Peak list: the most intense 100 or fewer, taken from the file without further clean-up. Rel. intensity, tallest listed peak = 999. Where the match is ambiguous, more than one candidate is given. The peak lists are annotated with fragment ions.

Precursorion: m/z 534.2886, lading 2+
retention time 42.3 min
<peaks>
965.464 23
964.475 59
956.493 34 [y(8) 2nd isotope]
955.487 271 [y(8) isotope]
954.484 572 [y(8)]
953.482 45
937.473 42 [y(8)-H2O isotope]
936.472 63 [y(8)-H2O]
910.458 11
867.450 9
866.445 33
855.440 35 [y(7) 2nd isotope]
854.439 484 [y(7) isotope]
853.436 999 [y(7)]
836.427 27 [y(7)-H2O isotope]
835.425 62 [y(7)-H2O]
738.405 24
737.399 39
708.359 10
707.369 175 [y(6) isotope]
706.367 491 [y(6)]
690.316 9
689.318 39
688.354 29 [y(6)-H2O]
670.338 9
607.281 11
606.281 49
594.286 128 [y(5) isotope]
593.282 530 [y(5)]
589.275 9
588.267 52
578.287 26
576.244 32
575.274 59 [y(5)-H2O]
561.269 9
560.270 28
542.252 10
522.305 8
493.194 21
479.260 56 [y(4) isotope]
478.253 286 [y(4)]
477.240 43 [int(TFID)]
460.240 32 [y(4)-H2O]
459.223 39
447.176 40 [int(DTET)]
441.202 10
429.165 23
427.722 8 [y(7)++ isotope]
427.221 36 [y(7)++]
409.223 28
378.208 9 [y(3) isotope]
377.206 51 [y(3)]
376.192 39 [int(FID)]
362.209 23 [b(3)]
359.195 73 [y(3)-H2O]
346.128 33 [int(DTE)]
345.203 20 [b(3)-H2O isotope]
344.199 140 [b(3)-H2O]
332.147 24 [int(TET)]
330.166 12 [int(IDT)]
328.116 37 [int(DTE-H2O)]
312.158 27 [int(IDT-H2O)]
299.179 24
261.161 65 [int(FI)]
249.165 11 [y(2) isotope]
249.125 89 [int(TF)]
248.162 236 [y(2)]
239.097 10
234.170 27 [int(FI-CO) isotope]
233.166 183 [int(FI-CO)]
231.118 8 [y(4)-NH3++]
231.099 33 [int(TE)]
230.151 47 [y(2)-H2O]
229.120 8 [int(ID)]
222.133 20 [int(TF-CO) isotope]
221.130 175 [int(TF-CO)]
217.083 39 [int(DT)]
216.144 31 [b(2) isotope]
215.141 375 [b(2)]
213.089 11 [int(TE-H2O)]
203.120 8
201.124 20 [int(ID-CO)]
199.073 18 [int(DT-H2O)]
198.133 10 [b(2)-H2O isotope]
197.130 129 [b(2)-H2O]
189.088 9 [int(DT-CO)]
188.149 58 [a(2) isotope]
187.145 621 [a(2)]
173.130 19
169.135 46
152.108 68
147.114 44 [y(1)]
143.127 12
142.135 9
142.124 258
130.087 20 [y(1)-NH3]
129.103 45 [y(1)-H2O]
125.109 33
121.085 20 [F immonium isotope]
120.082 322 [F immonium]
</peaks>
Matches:
1. ITFIDTETK	near certain, 99%
Modified residues: none | Formula: C48H78N10O17 | Calculated mass: 1066.5546 Da | Share of listed intensity explained: 87% | Cleavages seen: 8 of 8 | Source protein: Serine/threonine-protein kinase PDIK1L (PDIK1L, Q8N165) | Measured neutral mass: 1066.563 Da

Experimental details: Sample origin: Homo sapiens. The proteins underwent trypsin digestion. Precursor fragmentation: HCD.